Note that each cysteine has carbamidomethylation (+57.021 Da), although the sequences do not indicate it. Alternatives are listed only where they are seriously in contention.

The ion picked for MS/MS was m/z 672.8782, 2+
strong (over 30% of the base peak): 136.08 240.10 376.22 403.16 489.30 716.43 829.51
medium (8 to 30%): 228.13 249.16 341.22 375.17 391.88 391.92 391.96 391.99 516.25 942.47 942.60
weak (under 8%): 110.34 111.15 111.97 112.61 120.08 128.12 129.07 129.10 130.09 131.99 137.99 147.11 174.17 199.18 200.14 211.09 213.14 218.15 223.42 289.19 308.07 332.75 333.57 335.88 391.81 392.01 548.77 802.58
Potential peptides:
1) [Gln->pyro-Glu]-QQYIINILSAAK | confident
Chemical formula: C62H101N15O18
Precursor error: -2.3 ppm
Explained intensity: 74%
Cleavages seen: 9 of 11
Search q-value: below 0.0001
Species: Schistosoma mansoni
Measured neutral mass: 1343.742 Da
Order not fixed by the main ion series: Q1-Q2, N6-I7
Annotation:
  147.11 y1
  218.15 y2
  289.19 y3
  376.22 y4
  489.30 y5
  716.43 y7
  829.51 y8
  942.60 y9
  240.10 b2
  403.16 b3
  516.25 b4
  129.10 y1-H2O
  130.09 y1-NH3
  200.14 y2-H2O
  375.17 a3
  228.13 internal IN
  341.22 internal IIN
  136.08 imm. Y

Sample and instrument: Sample species: Schistosoma mansoni. Conditions of this sample: material: esophageal fragment of adult worm; time: adult, 45 days after mouse infection. Enzymatic digestion was performed using trypsin. Spectra were acquired on Q Exactive HF.